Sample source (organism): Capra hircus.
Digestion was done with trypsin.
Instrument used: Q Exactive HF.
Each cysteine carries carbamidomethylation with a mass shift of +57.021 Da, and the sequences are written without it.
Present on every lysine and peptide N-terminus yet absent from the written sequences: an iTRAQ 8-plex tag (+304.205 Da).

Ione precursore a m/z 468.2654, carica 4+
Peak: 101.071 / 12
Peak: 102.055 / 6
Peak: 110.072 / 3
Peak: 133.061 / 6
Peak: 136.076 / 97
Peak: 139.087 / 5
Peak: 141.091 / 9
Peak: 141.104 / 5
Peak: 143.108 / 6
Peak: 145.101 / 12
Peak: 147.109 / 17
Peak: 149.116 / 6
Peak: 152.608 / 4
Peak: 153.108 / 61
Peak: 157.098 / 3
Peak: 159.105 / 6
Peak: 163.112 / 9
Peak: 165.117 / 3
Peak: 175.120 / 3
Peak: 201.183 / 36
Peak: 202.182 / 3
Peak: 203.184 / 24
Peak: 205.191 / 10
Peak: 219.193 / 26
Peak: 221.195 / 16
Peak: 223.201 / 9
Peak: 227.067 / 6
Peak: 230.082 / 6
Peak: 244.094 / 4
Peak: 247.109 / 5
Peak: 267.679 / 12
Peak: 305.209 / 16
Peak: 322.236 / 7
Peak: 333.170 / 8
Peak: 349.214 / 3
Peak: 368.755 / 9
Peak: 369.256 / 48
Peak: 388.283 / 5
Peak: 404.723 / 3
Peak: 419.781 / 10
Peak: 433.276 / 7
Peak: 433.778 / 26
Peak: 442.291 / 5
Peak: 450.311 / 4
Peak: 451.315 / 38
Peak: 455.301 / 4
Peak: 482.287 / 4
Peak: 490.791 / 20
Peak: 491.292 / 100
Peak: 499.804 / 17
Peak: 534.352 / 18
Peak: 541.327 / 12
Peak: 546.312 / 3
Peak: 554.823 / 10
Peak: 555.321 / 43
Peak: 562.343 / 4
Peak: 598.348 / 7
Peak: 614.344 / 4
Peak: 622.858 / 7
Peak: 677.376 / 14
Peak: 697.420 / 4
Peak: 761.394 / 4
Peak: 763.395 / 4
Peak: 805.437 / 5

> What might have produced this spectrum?
KEDQYM[Oxidation]K (0.99)

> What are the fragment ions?
* 101.071 = Q immonium
* 102.055 = E immonium
* 136.076 = Y immonium
* 305.209 = intact tag
* 369.256 = b_1++
* 433.778 = b_2++
* 451.315 = y_1
* 482.287 = b_3-H2O++
* 491.292 = b_3++
* 534.352 = y_2-CH4SO
* 546.312 = b_4-H2O++
* 555.321 = b_4++
* 598.348 = y_2